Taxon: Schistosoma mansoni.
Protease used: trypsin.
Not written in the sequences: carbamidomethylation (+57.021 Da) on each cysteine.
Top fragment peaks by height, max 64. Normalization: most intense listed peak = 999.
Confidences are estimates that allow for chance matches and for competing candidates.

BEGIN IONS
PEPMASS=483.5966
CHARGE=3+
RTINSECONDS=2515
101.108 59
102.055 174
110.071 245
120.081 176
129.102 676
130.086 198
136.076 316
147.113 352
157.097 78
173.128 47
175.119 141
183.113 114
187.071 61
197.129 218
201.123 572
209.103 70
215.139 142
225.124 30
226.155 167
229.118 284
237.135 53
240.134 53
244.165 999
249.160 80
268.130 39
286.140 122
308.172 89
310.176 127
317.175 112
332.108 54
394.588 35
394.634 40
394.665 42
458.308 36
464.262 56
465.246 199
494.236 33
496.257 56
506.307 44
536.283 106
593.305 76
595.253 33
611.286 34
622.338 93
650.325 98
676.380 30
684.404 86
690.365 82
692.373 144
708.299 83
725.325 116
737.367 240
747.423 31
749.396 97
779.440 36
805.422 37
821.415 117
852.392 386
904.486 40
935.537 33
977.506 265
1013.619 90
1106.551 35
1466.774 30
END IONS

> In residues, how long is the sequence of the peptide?
Residue count: 14.

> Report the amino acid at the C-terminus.
Lysine, written K.

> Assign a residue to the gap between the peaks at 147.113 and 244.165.
The difference is 97.052, which corresponds to proline (P), residue mass 97.053.

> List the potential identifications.
VEGVEGVAHVIDPK, very high, 99%

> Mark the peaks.
imm(K) at 101.108, imm(E) at 102.055, imm(H) at 110.071, y1-H2O at 129.102, y1-NH3 at 130.086, y1 at 147.113, a2 at 201.123, y2-H2O at 226.155, b2 at 229.118, y2 at 244.165, b3-H2O at 268.130, b3 at 286.140, int. VAH at 308.172, int. HVID at 465.246, y7 at 779.440, y9 at 935.537, b10 at 977.506

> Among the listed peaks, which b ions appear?
b2, b3 and b10.

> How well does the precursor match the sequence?
That is an error of +0.6 ppm, since the calculated m/z is 483.5963.

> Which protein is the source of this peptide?
Dynein heavy chain, cytoplasmic (A0A3Q0KQP0), residues 2298 to 2311 (other genes whose proteins hold it: 3).

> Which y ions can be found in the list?
y1, y2, y7 and y9.